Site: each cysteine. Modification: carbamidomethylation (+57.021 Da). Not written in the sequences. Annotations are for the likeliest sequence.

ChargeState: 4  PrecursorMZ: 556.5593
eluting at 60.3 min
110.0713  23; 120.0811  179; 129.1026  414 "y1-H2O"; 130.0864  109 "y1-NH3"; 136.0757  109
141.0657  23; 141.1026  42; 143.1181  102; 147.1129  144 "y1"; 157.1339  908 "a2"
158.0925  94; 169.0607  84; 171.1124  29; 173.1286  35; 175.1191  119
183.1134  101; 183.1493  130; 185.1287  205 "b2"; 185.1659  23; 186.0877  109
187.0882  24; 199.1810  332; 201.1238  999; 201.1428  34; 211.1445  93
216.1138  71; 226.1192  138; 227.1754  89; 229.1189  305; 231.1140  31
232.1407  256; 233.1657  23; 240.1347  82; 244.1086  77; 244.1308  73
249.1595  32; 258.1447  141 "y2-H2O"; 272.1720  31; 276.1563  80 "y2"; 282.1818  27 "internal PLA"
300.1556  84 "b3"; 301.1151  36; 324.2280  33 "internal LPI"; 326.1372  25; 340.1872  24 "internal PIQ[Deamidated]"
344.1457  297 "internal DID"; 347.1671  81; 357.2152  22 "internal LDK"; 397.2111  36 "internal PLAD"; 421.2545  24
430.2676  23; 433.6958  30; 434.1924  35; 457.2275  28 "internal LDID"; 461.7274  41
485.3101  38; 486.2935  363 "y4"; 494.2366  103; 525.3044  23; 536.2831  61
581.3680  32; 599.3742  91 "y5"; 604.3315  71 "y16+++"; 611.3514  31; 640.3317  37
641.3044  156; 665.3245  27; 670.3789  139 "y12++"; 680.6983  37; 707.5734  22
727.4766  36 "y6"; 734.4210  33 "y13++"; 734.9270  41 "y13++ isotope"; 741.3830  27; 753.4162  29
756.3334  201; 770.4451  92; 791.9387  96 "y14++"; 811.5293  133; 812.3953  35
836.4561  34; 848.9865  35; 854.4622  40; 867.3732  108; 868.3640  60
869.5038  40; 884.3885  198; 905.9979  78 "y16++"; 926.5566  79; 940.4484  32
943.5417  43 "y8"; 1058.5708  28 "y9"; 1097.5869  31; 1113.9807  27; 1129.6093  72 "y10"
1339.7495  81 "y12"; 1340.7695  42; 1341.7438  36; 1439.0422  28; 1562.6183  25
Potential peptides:
  ALDIDLDKPLADSEKLPIQ[Deamidated]K | high
Mods: deamidation on Q19 | Molecular formula: C99H167N23O34 | Precursor mass error: +1.6 ppm | Backbone bonds with an ion: 14 of 19 | Precursor neutral mass: 2222.208 Da | Stretches of unproven order: A1-L2, D5-L6, P9-L10, S13-E14, P17-I18

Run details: The sample was prepared from Homo sapiens. Cleaved with trypsin. MS/MS fragmentation: HCD.